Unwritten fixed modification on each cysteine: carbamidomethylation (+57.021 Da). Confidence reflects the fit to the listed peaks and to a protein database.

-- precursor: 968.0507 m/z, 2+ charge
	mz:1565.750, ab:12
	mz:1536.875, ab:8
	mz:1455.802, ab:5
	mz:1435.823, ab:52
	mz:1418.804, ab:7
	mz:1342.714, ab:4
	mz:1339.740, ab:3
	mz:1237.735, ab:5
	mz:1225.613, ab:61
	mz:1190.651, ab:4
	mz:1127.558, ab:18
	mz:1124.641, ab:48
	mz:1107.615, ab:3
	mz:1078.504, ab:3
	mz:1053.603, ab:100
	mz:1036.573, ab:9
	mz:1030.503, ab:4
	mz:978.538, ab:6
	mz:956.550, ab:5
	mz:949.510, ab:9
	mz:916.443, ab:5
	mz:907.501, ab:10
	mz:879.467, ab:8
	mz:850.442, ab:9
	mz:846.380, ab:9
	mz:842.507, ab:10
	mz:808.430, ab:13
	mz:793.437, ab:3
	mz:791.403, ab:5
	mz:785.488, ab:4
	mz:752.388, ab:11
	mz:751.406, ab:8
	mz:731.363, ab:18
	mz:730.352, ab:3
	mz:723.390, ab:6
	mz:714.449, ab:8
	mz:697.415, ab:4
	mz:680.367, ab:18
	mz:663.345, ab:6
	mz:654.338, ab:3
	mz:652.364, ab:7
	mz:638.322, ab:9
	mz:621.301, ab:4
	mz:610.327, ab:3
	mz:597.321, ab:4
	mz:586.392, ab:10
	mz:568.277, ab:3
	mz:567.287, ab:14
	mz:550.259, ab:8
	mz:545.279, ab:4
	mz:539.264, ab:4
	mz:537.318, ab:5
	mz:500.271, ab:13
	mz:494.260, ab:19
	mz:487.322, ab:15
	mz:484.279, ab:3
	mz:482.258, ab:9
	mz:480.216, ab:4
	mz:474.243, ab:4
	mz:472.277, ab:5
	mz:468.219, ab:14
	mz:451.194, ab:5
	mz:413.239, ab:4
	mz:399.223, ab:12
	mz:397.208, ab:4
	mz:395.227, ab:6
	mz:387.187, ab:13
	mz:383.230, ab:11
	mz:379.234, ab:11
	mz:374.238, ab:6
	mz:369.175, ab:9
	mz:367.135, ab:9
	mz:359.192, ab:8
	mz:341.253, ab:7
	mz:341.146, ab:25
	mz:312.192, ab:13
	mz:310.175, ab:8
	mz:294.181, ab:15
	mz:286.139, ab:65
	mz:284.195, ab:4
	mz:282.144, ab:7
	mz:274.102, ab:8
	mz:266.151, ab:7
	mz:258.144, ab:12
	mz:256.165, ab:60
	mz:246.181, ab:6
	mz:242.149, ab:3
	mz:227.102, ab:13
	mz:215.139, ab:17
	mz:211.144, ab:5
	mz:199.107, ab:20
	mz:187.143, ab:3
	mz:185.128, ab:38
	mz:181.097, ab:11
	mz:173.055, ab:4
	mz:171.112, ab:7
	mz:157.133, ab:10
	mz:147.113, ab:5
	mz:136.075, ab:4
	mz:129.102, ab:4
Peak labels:
- 147.113: y1
- 246.181: y2
- 374.238: y3
- 487.322: y4
- 586.392: y5
- 714.449: y6
- 785.488: y7
- 842.507: y8
- 956.550: y9
- 1053.603: y10
- 1124.641: y11
- 1237.735: y12
- 1435.823: y14
- 1536.875: y15
- 173.055: b2
- 286.139: b3
- 399.223: b4
- 500.271: b5
- 597.321: b6
- 129.102: y1-18
- 1036.573: y10-17
- 1107.615: y11-17
- 1418.804: y14-17
- 482.258: b5-18
- 793.437: b8-18
- 258.144: a3
- 472.277: a5
- 284.195: int(GLI)
- 294.181: int(ITP-18)
- 312.192: int(ITP)
- 383.230: int(PTIA)
- 413.239: int(ITPT)
- 468.219: int(PNGAQ)
- 567.287: int(PNGAQV)
Rank 1: DGLITPTIAPNGAQVLQVK [high, 99%]
Modified residues: none; Elemental formula: C86H147N23O27; Error: +1.6 ppm; Matched intensity: 43%; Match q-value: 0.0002

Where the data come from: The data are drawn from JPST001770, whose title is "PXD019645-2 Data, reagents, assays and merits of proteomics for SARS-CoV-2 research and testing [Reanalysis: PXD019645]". Protein cleavage by trypsin. MS used: Orbitrap Fusion Lumos.